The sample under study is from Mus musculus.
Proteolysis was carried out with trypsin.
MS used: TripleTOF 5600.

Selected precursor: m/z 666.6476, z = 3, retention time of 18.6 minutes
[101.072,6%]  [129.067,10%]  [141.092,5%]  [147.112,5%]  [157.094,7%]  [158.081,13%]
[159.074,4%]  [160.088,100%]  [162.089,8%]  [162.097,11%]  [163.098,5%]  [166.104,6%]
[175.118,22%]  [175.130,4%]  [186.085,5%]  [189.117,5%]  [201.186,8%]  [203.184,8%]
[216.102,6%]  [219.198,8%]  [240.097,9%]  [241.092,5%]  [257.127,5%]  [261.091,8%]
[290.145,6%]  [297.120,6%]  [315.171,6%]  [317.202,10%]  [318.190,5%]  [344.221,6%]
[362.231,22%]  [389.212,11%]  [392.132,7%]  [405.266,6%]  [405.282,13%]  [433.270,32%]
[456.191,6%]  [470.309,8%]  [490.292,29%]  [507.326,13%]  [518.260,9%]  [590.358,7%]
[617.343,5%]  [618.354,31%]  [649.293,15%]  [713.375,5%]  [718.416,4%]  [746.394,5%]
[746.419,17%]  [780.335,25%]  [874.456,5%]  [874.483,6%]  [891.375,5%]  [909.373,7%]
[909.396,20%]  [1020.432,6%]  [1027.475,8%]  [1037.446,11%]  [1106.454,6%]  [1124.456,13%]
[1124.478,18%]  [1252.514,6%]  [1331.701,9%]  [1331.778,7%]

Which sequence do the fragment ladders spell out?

At charge 3+, a precursor m/z of 666.6476 gives a neutral mass of 1996.921 Da.

y series, C-terminal end first, starting from the mass of water plus a proton (19.018):
y1 175.118: +156.100 = R
y2 290.145: +115.027 = D
y3 389.212: +99.067 = V
y4 518.260: +129.048 = E
y5 649.293: +131.033 = M
y6 780.335: +131.042 = M
y7 909.373: +129.038 = E
y8 1037.446: +128.073 = Q
y9 1124.478: +87.032 = S
Beyond the last y ion, up to the whole peptide (MH+): 873.45 = residues not identified by this step

Series: b; read from: N-terminus; start: a proton (1.007):
b1 362.231: +361.224 = G with the terminal +304.21
b2 433.270: +71.039 = A
b3 490.292: +57.022 = G
b4 618.354: +128.062 = Q
b5 746.419: +128.065 = Q

Given the precursor mass, the b ion at 746.419 and the y ion at 1124.478 break bonds that are 128.04 apart: Q

Result: (itraq8)-GAGQQQSQEMMEVDR, 1996.925 Da (calculated).

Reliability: 0.99
Peak labels: 101.07 [imm Q], 129.07 [int(AG)], 175.12 [y1+], 186.09 [int(GQ)], 261.09 [int(EM)], 290.15 [y2+], 362.23 [b1+], 389.21 [y3+], 392.13 [int(EMM)], 405.28 [a2+], 433.27 [b2+], 490.29 [b3+], 518.26 [y4+], 590.36 [a4+], 618.35 [b4+], 649.29 [y5+], 718.42 [a5+], 746.42 [b5+], 780.34 [y6+], 874.46 [b6+], 891.38 [y7-H2O+], 909.37 [y7+], 1020.43 [y8-NH3+], 1037.45 [y8+], 1106.45 [y9-H2O+], 1124.48 [y9+], 1252.51 [y10+]